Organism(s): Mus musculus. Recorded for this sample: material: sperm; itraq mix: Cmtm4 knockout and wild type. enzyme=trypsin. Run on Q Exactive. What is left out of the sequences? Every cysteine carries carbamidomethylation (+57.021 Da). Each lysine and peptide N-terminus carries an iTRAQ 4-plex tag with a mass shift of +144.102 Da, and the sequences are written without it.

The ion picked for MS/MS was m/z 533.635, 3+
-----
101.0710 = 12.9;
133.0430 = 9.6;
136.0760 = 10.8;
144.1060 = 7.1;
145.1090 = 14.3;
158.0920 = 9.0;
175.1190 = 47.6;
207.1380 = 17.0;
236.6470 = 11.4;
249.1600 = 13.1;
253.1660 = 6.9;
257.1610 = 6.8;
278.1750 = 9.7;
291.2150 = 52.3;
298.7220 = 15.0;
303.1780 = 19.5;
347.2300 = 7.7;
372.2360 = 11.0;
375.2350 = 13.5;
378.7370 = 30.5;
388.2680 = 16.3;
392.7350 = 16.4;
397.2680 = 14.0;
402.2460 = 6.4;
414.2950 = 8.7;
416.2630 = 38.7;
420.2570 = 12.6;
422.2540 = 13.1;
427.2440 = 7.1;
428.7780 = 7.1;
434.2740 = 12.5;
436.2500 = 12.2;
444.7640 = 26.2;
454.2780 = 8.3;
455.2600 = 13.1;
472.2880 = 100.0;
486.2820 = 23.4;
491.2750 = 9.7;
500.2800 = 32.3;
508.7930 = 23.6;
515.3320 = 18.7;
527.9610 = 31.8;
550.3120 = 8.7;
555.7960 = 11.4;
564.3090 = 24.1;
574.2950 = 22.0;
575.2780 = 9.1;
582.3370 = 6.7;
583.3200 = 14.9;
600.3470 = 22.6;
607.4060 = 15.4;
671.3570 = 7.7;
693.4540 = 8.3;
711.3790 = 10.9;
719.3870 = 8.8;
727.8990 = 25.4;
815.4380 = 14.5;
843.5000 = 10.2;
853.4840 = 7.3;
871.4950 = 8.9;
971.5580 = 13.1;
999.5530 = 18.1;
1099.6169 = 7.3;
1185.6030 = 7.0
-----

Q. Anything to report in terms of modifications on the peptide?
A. No, none.

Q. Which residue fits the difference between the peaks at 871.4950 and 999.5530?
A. The gap is 128.0580, which matches glutamine (Q), residue mass 128.0586.

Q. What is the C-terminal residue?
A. It is arginine (R).

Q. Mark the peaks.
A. y1 = 175.12 | y3 = 375.24 | y4 = 472.29 | y4 2+ = 236.65 | y5 = 600.35 | y7 = 815.44 | y10 = 1185.60 | y11 2+ = 671.36 | b2 = 414.30 | b5 2+ = 392.74 | b6 = 871.50 | b6 2+ = 436.25 | b7 = 999.55 | b7 2+ = 500.28 | b8 2+ = 564.31 | y1-NH3 = 158.09 | y2-NH3 = 257.16 | y4-H2O = 454.28 | y4-NH3 = 455.26 | y5-H2O = 582.34 | y5-NH3 = 583.32 | y6-NH3 = 711.38 | b2-NH3 = 397.27 | b4-NH3 = 607.41 | b6-H2O = 853.48 | b6-H2O 2+ = 427.24 | b7-H2O 2+ = 491.28 | b8-NH3 2+ = 555.80 | a6 = 843.50 | a7 = 971.56 | parent-NH3 3+ = 527.96 | imm Q = 101.07 | imm C(cam) = 133.04 | tag ion = 145.11

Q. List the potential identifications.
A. LRPLCSQQPTVR (99%)